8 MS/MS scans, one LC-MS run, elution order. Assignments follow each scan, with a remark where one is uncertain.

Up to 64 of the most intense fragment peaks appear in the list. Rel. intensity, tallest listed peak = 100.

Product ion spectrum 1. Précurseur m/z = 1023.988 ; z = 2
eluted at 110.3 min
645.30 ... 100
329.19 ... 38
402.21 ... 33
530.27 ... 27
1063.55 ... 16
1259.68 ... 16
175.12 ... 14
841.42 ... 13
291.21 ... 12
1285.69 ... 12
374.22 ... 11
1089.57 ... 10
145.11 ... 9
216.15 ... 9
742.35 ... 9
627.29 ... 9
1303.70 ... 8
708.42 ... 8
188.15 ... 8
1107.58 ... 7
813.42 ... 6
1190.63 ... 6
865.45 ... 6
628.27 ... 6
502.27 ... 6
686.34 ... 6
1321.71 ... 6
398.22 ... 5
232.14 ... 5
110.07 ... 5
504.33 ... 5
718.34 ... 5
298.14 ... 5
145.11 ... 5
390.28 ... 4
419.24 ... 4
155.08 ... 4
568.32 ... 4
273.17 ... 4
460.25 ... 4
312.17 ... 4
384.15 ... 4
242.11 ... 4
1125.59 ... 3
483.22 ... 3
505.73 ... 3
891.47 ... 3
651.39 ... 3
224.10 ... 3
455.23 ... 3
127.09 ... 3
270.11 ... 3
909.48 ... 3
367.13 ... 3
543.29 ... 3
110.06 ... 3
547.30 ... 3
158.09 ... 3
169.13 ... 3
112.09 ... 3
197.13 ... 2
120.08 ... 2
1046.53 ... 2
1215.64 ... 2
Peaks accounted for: 175.12 y(1) +R, 232.14 y(2) +G, 329.19 y(3) +P, 216.15 b(1) +[iTRAQ4plex]-A, 273.17 b(2) +G, 402.21 b(3) +E, 530.27 b(4) +Q, 645.30 b(5) +D, 742.35 b(6) +P, 841.42 b(7) +V, 158.09 y(1)-NH3, 312.17 y(3)-NH3, 398.22 y(4)-H3PO4, 909.48 y(9)-H3PO4, 1107.58 y(11)-H3PO4, 1303.70 y(13)-H3PO4, 627.29 b(5)-H2O, 628.27 b(5)-NH3, 188.15 a(1), 374.22 a(3), 502.27 a(4), 813.42 a(7), 127.09 PG-CO internal, 155.08 PG internal, 169.13 PV-CO internal, 197.13 PV internal, 298.14 PAE internal, 112.09 imm. R-NH3, 145.11 whole tag
Suggested sequence: [iTRAQ4plex]-AGEQDPVPTPAELTS[Phospho]PGR via the M+1 peak, 95%

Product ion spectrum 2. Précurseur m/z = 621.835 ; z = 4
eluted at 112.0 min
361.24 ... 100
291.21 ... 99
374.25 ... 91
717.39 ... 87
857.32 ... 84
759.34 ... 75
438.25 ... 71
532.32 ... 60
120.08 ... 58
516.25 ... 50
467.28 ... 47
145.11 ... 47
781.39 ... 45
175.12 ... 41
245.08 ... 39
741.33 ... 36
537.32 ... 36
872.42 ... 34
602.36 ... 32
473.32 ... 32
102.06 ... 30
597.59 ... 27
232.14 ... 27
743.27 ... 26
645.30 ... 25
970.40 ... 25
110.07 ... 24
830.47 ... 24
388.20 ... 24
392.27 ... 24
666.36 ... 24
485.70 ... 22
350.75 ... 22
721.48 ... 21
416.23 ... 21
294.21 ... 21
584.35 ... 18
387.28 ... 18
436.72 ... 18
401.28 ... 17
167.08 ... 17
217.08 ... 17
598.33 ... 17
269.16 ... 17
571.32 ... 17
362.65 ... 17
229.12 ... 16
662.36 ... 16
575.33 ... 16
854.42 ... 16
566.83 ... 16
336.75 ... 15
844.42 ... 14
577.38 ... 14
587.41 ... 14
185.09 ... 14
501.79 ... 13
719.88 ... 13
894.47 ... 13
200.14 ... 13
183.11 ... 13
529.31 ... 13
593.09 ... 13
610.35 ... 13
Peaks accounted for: 291.21 y(1) +K[iTRAQ4plex], 721.48 y(4) +TGK[iTRAQ4plex], 361.24 y(4)²⁺, 467.28 y(6)²⁺ +PN[Deamidated], 587.41 b(3) +[iTRAQ4plex]-GLK[iTRAQ4plex], 294.21 b(3)²⁺, 350.75 b(4)²⁺ +L, 401.28 b(5)²⁺ +T, 532.32 b(7)²⁺ +FD, 501.79 y(7)-H2O²⁺, 575.33 y(8)-H2O²⁺, 662.36 y(10)-H3PO4²⁺, 719.88 y(11)-H3PO4²⁺, 392.27 b(5)-H2O²⁺, 566.83 b(8)-H3PO4²⁺, 610.35 b(9)-H3PO4²⁺, 120.08 imm. F, 145.11 whole tag
Suggested sequence: [iTRAQ4plex]-GLK[iTRAQ4plex]LTFDS[Phospho]SFSPN[Deamidated]TGK[iTRAQ4plex]K[iTRAQ4plex], 75%

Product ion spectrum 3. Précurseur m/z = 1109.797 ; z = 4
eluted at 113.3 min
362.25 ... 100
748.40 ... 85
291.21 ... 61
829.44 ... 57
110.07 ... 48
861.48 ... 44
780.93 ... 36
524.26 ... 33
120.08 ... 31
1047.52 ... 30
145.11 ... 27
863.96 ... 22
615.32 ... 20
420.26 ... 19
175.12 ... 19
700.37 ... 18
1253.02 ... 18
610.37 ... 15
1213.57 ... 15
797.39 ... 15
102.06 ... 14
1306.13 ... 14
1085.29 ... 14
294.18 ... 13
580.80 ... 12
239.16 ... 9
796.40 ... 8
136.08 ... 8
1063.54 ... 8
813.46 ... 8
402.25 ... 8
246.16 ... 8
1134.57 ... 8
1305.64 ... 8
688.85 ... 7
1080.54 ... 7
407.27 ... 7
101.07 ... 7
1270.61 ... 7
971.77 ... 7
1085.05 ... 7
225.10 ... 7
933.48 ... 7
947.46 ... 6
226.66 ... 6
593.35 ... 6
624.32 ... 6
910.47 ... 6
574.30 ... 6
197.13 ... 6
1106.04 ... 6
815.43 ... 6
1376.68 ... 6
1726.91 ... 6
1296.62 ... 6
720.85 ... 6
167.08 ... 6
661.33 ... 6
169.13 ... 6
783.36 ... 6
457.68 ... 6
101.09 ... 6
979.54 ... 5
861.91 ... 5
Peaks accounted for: 291.21 y(1) +K[iTRAQ4plex], 362.25 y(2) +A, 748.40 y(6), 861.48 y(7) +I, 1063.54 y(9) +SD, 1134.57 y(10) +A, 780.93 y(13)²⁺ +PGK[iTRAQ4plex], 1047.52 b(7), 524.26 b(7)²⁺, 580.80 b(8)²⁺ +L, 624.32 b(9)²⁺ +S, 947.46 b(14)²⁺, 1213.57 b(19)²⁺, 1305.64 b(21)²⁺ +LA, 815.43 y(14)-H3PO4²⁺, 1726.91 y(15)-H3PO4, 863.96 y(15)-H3PO4²⁺, 615.32 b(9)-H2O²⁺, 1376.68 b(10)-H2O, 688.85 b(10)-H2O²⁺, 796.40 b(12)-H2O²⁺, 1296.62 b(21)-H2O²⁺, 225.10 HS internal, 402.25 K[iTRAQ4plex]E internal, 700.37 PGK[iTRAQ4plex]ASD internal, 101.07 imm. Q, 102.06 imm. E, 110.07 imm. H, 120.08 imm. F, 145.11 whole tag, 1306.13 b(21)²⁺ isotope
Suggested sequence: [iTRAQ4plex]-DK[iTRAQ4plex]EAEADLSFQSFHSTQTDLAPS[Phospho]PGK[iTRAQ4plex]ASDIPSSDAK[iTRAQ4plex] via the M+2 peak, 85%

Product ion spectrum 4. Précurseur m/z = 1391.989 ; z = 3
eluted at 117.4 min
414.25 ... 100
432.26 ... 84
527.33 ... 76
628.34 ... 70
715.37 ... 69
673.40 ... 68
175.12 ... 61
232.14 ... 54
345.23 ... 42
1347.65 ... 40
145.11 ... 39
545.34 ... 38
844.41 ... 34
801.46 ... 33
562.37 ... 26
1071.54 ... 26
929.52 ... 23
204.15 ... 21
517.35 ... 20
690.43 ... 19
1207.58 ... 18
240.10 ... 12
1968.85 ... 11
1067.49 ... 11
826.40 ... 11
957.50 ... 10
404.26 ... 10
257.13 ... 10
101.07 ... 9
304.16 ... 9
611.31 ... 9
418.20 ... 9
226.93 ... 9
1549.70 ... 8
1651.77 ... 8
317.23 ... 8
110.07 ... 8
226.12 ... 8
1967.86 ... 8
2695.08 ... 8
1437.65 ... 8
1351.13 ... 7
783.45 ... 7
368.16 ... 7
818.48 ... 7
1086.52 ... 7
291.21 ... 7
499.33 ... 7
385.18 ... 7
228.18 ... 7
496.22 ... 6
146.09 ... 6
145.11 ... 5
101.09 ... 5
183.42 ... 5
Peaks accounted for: 175.12 y(1) +R, 304.16 y(2) +E, 418.20 y(3) +N, 628.34 y(5) +PL, 715.37 y(6) +S, 844.41 y(7) +E, 957.50 y(8) +I, 1071.54 y(9) +N, 1347.65 y(11) +FE, 1207.58 y(20)²⁺, 232.14 b(1) +[iTRAQ4plex]-S, 345.23 b(2) +L, 432.26 b(3) +S, 545.34 b(4) +L, 673.40 b(5) +Q, 801.46 b(6) +Q, 929.52 b(7) +Q, 611.31 y(5)-NH3, 826.40 y(7)-H2O, 414.25 b(3)-H2O, 527.33 b(4)-H2O, 783.45 b(6)-H2O, 204.15 a(1), 317.23 a(2), 404.26 a(3), 517.35 a(4), 257.13 QQ internal, 385.18 QQQ internal, 101.07 imm. Q, 145.11 whole tag
Suggested sequence: [iTRAQ4plex]-SLSLQQQQQDGDN[Deamidated]GDSSK[iTRAQ4plex]STETSDFENIESPLNER via the M+1 peak, 45%; else [iTRAQ4plex]-SLSLQQQQQDGDNGDSSK[iTRAQ4plex]STETSDFENIESPLNER via the M+2 peak, 40%
The 1 Da shift has two readings: isotope or deamidation.

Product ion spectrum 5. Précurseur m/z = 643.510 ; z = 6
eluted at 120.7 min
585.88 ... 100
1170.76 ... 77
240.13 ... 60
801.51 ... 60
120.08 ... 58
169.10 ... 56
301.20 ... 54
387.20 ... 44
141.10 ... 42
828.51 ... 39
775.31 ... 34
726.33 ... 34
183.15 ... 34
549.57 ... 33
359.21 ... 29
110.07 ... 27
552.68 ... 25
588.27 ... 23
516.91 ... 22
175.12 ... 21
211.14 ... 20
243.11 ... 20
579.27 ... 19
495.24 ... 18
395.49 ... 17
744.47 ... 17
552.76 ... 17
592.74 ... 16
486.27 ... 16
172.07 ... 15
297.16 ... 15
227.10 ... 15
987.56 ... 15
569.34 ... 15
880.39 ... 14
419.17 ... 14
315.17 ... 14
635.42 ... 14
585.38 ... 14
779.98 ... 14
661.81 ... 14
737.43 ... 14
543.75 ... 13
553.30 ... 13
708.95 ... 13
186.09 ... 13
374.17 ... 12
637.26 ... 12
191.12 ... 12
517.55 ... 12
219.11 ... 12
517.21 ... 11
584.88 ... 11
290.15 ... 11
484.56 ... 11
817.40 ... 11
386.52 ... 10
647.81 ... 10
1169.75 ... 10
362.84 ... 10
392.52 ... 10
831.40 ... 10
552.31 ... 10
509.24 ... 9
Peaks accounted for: 175.12 y(1) +R, 801.51 y(6), 1170.76 y(8) +PK[iTRAQ4plex], 585.88 y(8)²⁺, 635.42 y(9)²⁺ +V, 708.95 y(10)²⁺ +F, 744.47 y(11)²⁺ +A, 779.98 y(12)²⁺ +A, 828.51 y(13)²⁺ +P, 552.68 y(13)³⁺, 553.30 b(3) +[iTRAQ4plex]-RHD, 637.26 b(11)²⁺, 775.31 b(13)²⁺ +FE, 517.21 b(13)³⁺, 549.57 b(14)³⁺ +P, 880.39 b(15)²⁺ +L, 509.24 b(9)-H3PO4²⁺, 552.76 b(10)-H3PO4²⁺, 592.74 b(10)-H2O²⁺, 588.27 b(11)-H3PO4²⁺, 661.81 b(12)-H3PO4²⁺, 726.33 b(13)-H3PO4²⁺, 831.40 b(15)-H3PO4²⁺, 141.10 PA-CO internal, 169.10 PA internal, 172.07 NG internal, 183.15 PL-CO internal, 186.09 AN internal, 191.12 AF-CO internal, 211.14 PL internal, 219.11 AF internal, 227.10 EP internal, 240.13 PAA internal, 243.11 ANG internal, 290.15 AAF internal, 374.17 FEP internal, 387.20 PAAF internal, 486.27 PAAFV internal, 552.31 PLVANG internal, 110.07 imm. H, 120.08 imm. F, 517.55 b(13)³⁺ isotope
Suggested sequence: [iTRAQ4plex]-RHDS[Phospho]GGSGHSAFEPLVANGVPAAFVPK[iTRAQ4plex]PGSLK[iTRAQ4plex]R via the M+1 peak, 45%; else [iTRAQ4plex]-RHDSGGS[Phospho]GHSAFEPLVANGVPAAFVPK[iTRAQ4plex]PGSLK[iTRAQ4plex]R via the M+1 peak, 35%; else [iTRAQ4plex]-RHDS[Phospho]GGSGHSAFEPLVAN[Deamidated]GVPAAFVPK[iTRAQ4plex]PGSLK[iTRAQ4plex]R, 15%

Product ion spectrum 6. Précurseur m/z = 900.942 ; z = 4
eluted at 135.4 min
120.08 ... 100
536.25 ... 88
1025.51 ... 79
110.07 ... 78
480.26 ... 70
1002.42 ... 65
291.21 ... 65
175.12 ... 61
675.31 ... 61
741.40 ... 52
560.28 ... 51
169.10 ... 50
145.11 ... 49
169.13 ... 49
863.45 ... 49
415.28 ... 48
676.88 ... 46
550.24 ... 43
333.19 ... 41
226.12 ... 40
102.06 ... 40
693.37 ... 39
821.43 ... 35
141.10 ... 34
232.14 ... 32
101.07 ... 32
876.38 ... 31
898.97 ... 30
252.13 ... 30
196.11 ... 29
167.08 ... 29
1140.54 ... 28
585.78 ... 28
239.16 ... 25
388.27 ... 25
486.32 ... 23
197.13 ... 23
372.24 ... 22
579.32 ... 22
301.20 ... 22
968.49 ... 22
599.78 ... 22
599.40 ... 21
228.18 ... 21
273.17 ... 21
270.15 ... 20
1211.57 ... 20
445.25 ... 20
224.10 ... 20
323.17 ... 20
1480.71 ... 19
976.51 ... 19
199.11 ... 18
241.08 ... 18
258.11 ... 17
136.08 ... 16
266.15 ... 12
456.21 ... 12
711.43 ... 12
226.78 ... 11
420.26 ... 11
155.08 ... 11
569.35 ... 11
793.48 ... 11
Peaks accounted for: 175.12 y(1) +R, 232.14 y(2) +G, 333.19 y(3) +T, 480.26 y(4) +F, 579.32 y(5) +V, 693.37 y(6) +N, 821.43 y(7) +Q, 968.49 y(8) +F, 1025.51 y(9) +G, 1140.54 y(10) +D, 1211.57 y(11) +A, 1480.71 y(14) +PAT, 273.17 b(2) +[iTRAQ4plex]-GA, 445.25 b(4) +TA, 560.28 b(5) +D, 675.31 b(6) +D, 876.38 b(9) +SGG, 1002.42 b(11)-H3PO4, 863.45 b(17)-H3PO4²⁺, 898.97 b(18)-H3PO4²⁺, 141.10 AP-CO internal, 155.08 PG internal, 169.10 AP internal, 169.13 PV-CO internal, 197.13 PV internal, 226.12 APG internal, 252.13 PAT-H2O internal, 270.15 PAT internal, 323.17 PGAP internal, 415.28 AAK[iTRAQ4plex] internal, 456.21 PATAD internal, 486.32 AAK[iTRAQ4plex]A internal, 101.07 imm. Q, 120.08 imm. F, 145.11 whole tag
Suggested sequence: [iTRAQ4plex]-GATADDSGGGS[Phospho]PVLAAK[iTRAQ4plex]APGAPATADGFQNVFTGR via the M+1 peak, 95%

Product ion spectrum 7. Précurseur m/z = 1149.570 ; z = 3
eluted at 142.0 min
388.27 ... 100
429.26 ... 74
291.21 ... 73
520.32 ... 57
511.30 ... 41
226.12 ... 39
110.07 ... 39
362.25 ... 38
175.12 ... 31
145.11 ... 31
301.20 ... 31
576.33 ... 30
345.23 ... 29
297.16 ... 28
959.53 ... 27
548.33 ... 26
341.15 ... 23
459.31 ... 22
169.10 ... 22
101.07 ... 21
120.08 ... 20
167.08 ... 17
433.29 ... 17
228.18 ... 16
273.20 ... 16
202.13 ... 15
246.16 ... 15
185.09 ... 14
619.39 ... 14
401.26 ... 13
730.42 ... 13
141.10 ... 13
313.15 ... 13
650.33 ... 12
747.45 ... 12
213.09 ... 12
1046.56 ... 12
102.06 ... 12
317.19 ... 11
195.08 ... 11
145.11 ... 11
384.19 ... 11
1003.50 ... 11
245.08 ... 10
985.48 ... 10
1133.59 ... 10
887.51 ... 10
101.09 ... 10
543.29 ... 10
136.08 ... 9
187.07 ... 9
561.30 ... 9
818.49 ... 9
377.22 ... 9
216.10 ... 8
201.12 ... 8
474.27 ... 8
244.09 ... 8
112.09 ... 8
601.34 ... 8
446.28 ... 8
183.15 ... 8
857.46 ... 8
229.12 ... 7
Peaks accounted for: 291.21 y(1) +K[iTRAQ4plex], 362.25 y(2) +A, 433.29 y(3) +A, 520.32 y(4) +S, 619.39 y(5) +V, 747.45 y(6) +Q, 959.53 y(8) +PD, 1046.56 y(9) +S, 1133.59 y(10) +S, 246.16 b(1) +[iTRAQ4plex]-T, 345.23 b(2) +V, 1003.50 b(8), 273.20 y(1)-H2O, 730.42 y(6)-NH3, 511.30 b(4)-H3PO4, 818.49 b(7)-H3PO4, 985.48 b(8)-H2O, 297.16 PQA internal, 313.15 SPQ internal, 341.15 PDQ internal, 384.19 SPQA internal, 101.07 imm. Q, 102.06 imm. E, 145.11 whole tag
Suggested sequence: [iTRAQ4plex]-TVPS[Phospho]PPISPQALVEGENDEQSSPDQVSAAK[iTRAQ4plex] via the M+1 peak, 80%; else [iTRAQ4plex]-TVPS[Phospho]PPISPQALVEGEN[Deamidated]DEQSSPDQVSAAK[iTRAQ4plex], 10%
The 1 Da shift has two readings: isotope or deamidation.

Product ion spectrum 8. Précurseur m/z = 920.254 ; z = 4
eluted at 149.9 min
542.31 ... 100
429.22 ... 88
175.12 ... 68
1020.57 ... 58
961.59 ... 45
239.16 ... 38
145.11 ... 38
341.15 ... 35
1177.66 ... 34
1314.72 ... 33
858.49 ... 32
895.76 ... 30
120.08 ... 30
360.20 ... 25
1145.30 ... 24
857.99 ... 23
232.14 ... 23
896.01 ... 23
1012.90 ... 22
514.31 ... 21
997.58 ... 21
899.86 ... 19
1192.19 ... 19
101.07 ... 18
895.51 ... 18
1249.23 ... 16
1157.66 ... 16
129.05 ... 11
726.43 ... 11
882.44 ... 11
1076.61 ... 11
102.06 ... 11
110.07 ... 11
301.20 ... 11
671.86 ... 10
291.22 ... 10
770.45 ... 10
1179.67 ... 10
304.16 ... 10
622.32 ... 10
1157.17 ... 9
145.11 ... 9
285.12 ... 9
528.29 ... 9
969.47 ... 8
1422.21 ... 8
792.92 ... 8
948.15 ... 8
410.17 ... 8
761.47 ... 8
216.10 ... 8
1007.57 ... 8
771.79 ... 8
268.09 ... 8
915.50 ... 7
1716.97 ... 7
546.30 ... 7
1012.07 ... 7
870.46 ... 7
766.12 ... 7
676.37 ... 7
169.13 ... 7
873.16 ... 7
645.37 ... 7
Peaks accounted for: 175.12 y(1) +R, 761.47 y(6), 961.59 y(8) +TV, 1076.61 y(9) +D, 1177.66 y(10) +T, 1314.72 y(11) +H, 857.99 y(13)²⁺ +K[iTRAQ4plex]Q, 915.50 y(14)²⁺ +D, 1020.57 y(16)²⁺ +PI, 1192.19 y(18)²⁺ +AK[iTRAQ4plex], 1012.90 y(25)³⁺, 232.14 b(1) +[iTRAQ4plex]-S, 360.20 b(2) +Q, 645.37 y(5)-NH3, 1012.07 y(16)-NH3²⁺, 429.22 b(3)-H3PO4, 542.31 b(4)-H3PO4, 882.44 b(8)-H3PO4, 969.47 b(9)-H3PO4, 341.15 PGAD internal, 726.43 PIDK[iTRAQ4plex]Q internal, 101.07 imm. Q, 110.07 imm. H, 120.08 imm. F, 145.11 whole tag, 858.49 y(13)²⁺ isotope
Suggested sequence: [iTRAQ4plex]-SQS[Phospho]LPGADSLLAK[iTRAQ4plex]PIDK[iTRAQ4plex]QHTDTVVNFLIR via the M+2 peak, 99%

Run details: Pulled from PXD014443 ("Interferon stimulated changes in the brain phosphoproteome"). This sample is of Mus musculus origin. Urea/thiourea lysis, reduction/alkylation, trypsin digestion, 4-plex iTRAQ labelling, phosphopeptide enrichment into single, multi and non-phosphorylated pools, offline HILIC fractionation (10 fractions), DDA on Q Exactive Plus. Recorded for this sample: material: primary astrocytes; extract: singly phosphorylated peptides; fraction: 2. Proteins were proteolysed with trypsin.